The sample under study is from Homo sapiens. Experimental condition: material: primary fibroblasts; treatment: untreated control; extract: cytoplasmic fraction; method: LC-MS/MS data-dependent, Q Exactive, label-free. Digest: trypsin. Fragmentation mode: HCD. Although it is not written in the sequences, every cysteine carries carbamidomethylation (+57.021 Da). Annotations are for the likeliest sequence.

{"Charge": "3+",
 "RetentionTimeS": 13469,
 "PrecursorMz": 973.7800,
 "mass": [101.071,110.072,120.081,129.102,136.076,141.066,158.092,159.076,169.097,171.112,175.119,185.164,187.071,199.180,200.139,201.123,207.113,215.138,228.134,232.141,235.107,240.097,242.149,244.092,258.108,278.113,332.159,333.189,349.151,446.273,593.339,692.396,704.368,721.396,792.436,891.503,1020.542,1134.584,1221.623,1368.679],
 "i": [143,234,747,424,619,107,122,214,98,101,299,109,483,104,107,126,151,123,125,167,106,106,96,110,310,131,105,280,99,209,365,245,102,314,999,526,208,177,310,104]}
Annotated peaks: {"175.119": "y1 +R", "232.141": "y2 +G", "333.189": "y3 +T", "446.273": "y4 +L", "593.339": "y5 +F", "721.396": "y6 +Q", "792.436": "y7 +A", "891.503": "y8 +V", "1020.542": "y9 +E", "1134.584": "y10 +N", "1221.623": "y11 +S", "1368.679": "y12 +F", "187.071": "b2 +GE", "258.108": "b3 +A", "158.092": "y1-NH3", "704.368": "y6-NH3", "240.097": "b3-H2O", "159.076": "a2", "171.112": "internal-VA", "200.139": "internal-NL-CO", "207.113": "internal-AY-CO", "215.138": "internal-LT", "228.134": "internal-NL", "235.107": "internal-AY", "244.092": "internal-NE", "278.113": "internal-YN", "349.151": "internal-AYN", "101.071": "imm Q", "110.072": "imm H", "120.081": "imm F", "136.076": "imm Y"}
Candidates: {"GEAYNLFEHNCNTFSNEVAQFLTGR at M+1": "probable"}
Mods: only the fixed ones
Formula: C127H184N36O42S
Intensity explained: 85%
Backbone bonds with an ion: 14 of 24
Protein match: Desumoylating isopeptidase 1 (DESI1, Q6ICB0)
Observed mass: 2918.318 Da (M+1 peak)
Order not fixed by the main ion series: G1-E2, Y4-T13